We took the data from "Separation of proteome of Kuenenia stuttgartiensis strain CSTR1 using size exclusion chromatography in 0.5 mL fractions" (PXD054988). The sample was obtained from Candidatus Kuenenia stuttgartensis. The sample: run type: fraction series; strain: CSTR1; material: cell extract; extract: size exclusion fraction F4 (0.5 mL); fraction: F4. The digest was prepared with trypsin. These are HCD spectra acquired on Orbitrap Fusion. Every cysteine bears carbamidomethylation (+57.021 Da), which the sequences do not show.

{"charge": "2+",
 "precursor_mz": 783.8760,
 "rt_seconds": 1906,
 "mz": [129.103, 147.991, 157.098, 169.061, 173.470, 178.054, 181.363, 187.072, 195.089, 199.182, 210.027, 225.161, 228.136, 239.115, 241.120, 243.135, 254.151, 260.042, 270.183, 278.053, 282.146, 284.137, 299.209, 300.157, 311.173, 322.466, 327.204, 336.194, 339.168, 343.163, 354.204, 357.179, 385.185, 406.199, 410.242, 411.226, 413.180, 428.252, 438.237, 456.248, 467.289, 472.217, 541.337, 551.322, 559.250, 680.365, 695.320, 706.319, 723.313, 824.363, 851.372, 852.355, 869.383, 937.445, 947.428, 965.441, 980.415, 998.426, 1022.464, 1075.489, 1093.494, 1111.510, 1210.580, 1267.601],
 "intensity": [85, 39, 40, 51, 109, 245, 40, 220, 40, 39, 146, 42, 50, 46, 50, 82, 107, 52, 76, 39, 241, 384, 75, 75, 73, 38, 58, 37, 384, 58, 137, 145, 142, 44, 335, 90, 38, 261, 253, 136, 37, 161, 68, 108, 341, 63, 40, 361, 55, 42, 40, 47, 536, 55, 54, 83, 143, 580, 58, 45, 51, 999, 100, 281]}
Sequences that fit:
1. EGLGVLEYFSSTHGA | very strong, 99%
PTMs: none
Formula: C70H103N17O24
Monoisotopic mass: 1565.7362 Da
Precursor error: +0.8 ppm
Share of listed intensity explained: 74%
Cleavages seen: 11 of 14
Protein: DNA-directed RNA polymerase subunit beta' (rpoC, Q1Q127)
Position in protein: 755-769
Neutral mass: 1565.737 Da
Residues the ladder does not order: E1-G2, H13-A15
Identified fragments: y10 at 1111.510, y9 at 998.426, y8 at 869.383, y3 at 284.137, b4-H2O at 339.168, y7 at 706.319, y6 at 559.250, y12 at 1267.601, a5 at 428.252, b5-H2O at 438.237, b3-H2O at 282.146, b2 at 187.072, y5 at 472.217, b4 at 357.179, y9-H2O at 980.415, y4 at 385.185, b5 at 456.248, b6-H2O at 551.322, y11 at 1210.580, int GV-CO at 129.103, int LE at 243.135, int LGV at 270.183, b3 at 300.157, b7-H2O at 680.365, int GLGV at 327.204, y10-H2O at 1093.494, b2-H2O at 169.061, int GLG at 228.136, int TH at 239.115, int LEY at 406.199, int GV at 157.098, int HG at 195.089, y8-H2O at 851.372, int SSTH at 413.180